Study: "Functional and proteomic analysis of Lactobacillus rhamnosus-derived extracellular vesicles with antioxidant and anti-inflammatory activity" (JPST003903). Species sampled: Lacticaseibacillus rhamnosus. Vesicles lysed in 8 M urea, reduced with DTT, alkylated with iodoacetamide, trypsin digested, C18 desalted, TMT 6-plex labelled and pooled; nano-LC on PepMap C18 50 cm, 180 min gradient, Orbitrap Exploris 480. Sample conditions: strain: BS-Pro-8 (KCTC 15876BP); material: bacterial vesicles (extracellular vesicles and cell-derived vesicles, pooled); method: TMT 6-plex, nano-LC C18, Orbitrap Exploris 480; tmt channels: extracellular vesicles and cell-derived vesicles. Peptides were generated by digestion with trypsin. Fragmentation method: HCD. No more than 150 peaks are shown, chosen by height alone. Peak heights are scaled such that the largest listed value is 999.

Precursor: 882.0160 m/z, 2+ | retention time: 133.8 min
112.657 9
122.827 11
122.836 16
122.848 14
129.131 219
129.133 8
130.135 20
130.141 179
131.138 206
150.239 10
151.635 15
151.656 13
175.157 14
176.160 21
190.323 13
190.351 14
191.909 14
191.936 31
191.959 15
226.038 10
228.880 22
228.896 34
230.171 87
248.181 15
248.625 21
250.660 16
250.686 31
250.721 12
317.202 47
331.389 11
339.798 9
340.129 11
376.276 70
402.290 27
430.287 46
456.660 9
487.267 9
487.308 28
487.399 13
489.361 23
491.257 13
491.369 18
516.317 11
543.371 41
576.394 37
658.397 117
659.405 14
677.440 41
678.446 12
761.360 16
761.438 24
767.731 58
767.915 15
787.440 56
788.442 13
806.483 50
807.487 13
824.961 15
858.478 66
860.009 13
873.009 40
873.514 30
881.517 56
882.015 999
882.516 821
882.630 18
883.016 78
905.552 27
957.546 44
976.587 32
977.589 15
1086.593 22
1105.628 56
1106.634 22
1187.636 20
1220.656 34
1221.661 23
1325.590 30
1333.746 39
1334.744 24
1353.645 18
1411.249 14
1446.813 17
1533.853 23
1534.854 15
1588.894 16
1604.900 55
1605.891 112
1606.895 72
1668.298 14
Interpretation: [+229.1629]-SILDEAVETSLK[+229.1629]
Conf.: almost certain
Modifications: a TMT 6/10/11-plex tag on the N-terminus and a TMT 6/10/11-plex tag on K12
Formula: C72[13C]8H137N15[15N]2O26
Mass error: +2.5 ppm
Cleavages seen: 11 of 11
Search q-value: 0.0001
Neutral mass: 1762.017 Da
Fragment matches: 376.276 [y1], 489.361 [y2], 576.394 [y3], 677.440 [y4], 806.483 [y5], 905.552 [y6], 976.587 [y7], 1105.628 [y8], 1220.656 [y9], 1333.746 [y10], 317.202 [b1], 430.287 [b2], 543.371 [b3], 658.397 [b4], 787.440 [b5], 858.478 [b6], 957.546 [b7], 1086.593 [b8], 1187.636 [b9], 402.290 [a2], 873.009 [precursor-H2O 2+], 882.015 [precursor 2+], 230.171 [intact tag], 129.131 [reporter], 129.133 [reporter], 130.135 [reporter], 130.141 [reporter], 131.138 [reporter], 659.405 [b4 13C], 678.446 [y4 13C], 788.442 [b5 13C], 807.487 [y5 13C], 873.514 [precursor-H2O 2+ 13C], 882.516 [precursor 2+ 13C], 883.016 [precursor 2+ 13C2], 977.589 [y7 13C], 1106.634 [y8 13C], 1221.661 [y9 13C], 1334.744 [y10 13C]